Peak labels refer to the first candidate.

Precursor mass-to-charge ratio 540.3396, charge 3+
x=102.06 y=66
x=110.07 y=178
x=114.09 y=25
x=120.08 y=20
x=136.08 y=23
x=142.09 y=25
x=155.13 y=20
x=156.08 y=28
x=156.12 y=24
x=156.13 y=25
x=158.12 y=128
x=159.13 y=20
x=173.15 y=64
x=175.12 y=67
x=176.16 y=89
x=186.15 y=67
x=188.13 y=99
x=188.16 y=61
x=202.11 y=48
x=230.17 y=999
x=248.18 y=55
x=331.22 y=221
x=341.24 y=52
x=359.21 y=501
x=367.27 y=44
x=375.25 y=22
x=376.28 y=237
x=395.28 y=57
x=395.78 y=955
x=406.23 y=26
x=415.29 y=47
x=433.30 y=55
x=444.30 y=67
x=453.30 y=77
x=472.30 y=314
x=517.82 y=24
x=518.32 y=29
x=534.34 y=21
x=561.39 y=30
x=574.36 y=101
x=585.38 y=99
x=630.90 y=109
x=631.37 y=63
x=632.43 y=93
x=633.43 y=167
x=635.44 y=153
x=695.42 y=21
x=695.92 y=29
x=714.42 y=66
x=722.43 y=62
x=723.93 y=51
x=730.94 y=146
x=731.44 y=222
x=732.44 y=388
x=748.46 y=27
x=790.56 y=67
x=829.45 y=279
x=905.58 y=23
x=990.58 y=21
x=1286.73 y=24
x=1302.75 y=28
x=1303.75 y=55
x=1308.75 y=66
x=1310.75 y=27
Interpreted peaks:
y(1)+ +K(tmt) 376.28
y(2)++ +K(tmt) 367.27
y(3)+ +G 790.56
y(3)++ 395.78
y(4)+ +D 905.58
y(4)++ 453.30
y(5)++ +E 517.82
y(6)++ +I 574.36
y(7)++ +I 630.90
b(1)+ +(tmt)-E 359.21
b(2)+ +I 472.30
b(3)+ +I 585.38
b(4)+ +E 714.42
b(5)+ +D 829.45
a(1)+ 331.22
a(2)+ 444.30
parent-H2O+++ 534.34
int(GK(tmt)) 415.29
immonium E 102.06
intact tag 230.17
y(5)++ iso1 518.32
Possible sequences:
* (tmt)-EIIEDGK(tmt)K(tmt) - almost certain
Elemental formula: C64[13C]12H130N13[15N]3O21; Calculated mass: 1617.9910 Da; Precursor mass error: +3.7 ppm; Matched intensity: 60%; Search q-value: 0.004; From protein: Titin (Ttn, A2ASS6); Taxon: Mus musculus; Cleavage: one end was not made by the enzyme; Residues the ladder does not order: none

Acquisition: Origin (species): Mus musculus. Sample conditions: strain: C57BL/6 background; material: tibialis anterior muscle; health: mixed: healthy and Duchenne muscular dystrophy models; time: 80 weeks of age; multiplexed genotypes: wild type, mdx, mdx52 (3 mice each); fraction: IEF fraction 60. Digestion was done with trypsin. Measured on Q Exactive (HCD).